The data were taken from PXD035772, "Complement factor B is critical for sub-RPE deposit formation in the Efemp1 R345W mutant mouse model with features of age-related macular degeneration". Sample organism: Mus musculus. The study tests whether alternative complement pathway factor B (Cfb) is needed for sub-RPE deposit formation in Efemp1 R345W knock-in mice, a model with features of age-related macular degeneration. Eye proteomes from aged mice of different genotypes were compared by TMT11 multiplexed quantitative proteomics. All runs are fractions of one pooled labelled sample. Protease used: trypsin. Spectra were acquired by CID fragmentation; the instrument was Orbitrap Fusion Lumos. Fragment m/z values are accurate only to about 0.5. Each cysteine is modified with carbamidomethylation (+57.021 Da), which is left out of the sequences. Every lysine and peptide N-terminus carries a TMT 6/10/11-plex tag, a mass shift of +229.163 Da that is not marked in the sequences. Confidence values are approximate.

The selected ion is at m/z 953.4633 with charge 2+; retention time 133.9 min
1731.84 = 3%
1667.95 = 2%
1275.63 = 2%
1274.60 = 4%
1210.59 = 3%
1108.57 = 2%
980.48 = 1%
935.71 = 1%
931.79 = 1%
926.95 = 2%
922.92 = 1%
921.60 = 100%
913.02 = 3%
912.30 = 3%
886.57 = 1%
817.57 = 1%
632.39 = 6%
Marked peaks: b4 = 632.39; y10 = 1274.60; b13 = 1731.84; b8 = 1108.57; y10 isotope = 1275.63; b7 = 980.48
Match: SISDNAYQFM(ox)LTDR 90%
Modified residues: oxidation on M10 | Formula: C79[13C]4H129N20[15N]O28S | Calculated mass: 1904.9141 Da | Error: -1.1 ppm | Bond coverage: 4 of 13 | Termini: one end was not made by the enzyme | Order taken from the database: S1-D4, N5-Y7, F9-D13